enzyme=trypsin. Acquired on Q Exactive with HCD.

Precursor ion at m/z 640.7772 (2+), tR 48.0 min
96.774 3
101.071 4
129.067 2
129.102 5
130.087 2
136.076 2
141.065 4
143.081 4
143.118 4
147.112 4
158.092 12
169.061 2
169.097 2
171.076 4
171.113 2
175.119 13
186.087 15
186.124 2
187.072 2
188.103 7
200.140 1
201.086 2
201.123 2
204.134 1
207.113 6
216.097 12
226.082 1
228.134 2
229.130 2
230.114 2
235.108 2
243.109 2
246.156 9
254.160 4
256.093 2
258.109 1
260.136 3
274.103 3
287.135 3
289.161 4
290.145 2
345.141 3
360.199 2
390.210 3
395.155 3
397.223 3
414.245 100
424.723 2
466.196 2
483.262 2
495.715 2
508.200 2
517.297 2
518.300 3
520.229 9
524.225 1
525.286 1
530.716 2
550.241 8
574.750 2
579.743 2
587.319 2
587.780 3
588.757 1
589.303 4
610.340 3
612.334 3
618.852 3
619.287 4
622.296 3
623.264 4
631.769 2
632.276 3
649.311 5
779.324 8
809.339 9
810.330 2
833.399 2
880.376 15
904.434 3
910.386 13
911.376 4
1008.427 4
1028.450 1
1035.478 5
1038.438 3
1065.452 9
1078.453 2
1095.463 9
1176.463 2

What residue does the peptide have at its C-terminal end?
Arginine, symbol R.

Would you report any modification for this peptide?
Yes, it has carbamidomethylation on C6 and carbamidomethylation on C8.

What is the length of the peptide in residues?
11 residues in total.

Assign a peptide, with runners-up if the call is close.
NAGQTC(+57.02)VC(+57.02)TNR
Posterior probability: 99%

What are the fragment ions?
175.119 y1; 289.161 y2; 390.210 y3; 550.241 y4; 649.311 y5; 809.339 y6; 910.386 y7; 1038.438 y8; 1095.463 y9; 186.087 b2; 243.109 b3; 1078.453 y9-NH3; 574.750 y10-H2O^2; 169.061 b2-NH3; 226.082 b3-NH3; 158.092 a2; 631.769 p-H2O^2; 287.135 internal GQT; 101.071 immonium Q

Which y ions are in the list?
y1, y2, y3, y4, y5, y6, y7, y8 and y9.

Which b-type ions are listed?
b2 and b3.

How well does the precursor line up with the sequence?
Theoretical m/z 640.7772; mass error +0.1 ppm.